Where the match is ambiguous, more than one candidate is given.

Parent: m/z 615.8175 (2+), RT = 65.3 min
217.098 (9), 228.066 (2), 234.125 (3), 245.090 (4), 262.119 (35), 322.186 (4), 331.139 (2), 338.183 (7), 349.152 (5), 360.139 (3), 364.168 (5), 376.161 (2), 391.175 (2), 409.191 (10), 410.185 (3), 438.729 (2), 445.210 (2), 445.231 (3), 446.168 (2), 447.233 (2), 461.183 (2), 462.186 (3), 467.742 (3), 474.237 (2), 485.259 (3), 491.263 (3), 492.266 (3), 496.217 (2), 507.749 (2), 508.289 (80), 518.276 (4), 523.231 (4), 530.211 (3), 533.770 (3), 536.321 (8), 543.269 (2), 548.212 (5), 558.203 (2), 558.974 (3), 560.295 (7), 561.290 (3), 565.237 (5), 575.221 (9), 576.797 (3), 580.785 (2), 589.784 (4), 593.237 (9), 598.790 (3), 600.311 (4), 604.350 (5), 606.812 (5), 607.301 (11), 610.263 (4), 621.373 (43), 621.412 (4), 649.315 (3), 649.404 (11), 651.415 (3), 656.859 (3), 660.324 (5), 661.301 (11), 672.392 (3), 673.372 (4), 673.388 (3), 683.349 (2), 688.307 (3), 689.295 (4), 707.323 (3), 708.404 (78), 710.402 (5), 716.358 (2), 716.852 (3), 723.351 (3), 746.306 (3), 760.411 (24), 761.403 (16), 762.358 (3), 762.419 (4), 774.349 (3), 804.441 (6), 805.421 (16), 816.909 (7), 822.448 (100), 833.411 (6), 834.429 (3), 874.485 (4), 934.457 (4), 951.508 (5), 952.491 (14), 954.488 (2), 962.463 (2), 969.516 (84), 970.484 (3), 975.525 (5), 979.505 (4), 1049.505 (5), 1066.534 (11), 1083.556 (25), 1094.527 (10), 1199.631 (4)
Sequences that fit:
  FNFNSIGLYR (0.99)
Modified residues: none; Monoisotopic mass: 1229.6193 Da; Precursor mass error: +0.9 ppm; Share of listed intensity explained: 66%; Cleavages seen: 7 of 9; Precursor neutral mass: 1229.620 Da
Marked peaks: 338.183 is y2 +YR | 508.289 is y4 +GL | 621.373 is y5 +I | 708.404 is y6 +S | 822.448 is y7 +N | 969.516 is y8 +F | 485.259 is y8 2+ | 1083.556 is y9 +N | 262.119 is b2 +FN | 409.191 is b3 +F | 523.231 is b4 +N | 610.263 is b5 +S | 723.351 is b6 +I | 491.263 is y4-NH3 | 604.350 is y5-NH3 | 804.441 is y7-H2O | 805.421 is y7-NH3 | 951.508 is y8-H2O | 952.491 is y8-NH3 | 1066.534 is y9-NH3 | 533.770 is y9-NH3 2+ | 245.090 is b2-NH3 | 391.175 is b3-H2O | 593.237 is b5-NH3 | 762.358 is b7-H2O | 234.125 is a2 | 606.812 is p-H2O 2+ | 607.301 is p-NH3 2+ | 331.139 is int FNS-H2O | 349.152 is int FNS | 376.161 is int NFN

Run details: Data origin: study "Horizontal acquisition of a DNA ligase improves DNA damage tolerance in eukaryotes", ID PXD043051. The sample was prepared from Adineta vaga. Sample conditions: material: whole animal soluble protein extract. Proteins were digested with trypsin. MS/MS acquired on timsTOF Pro.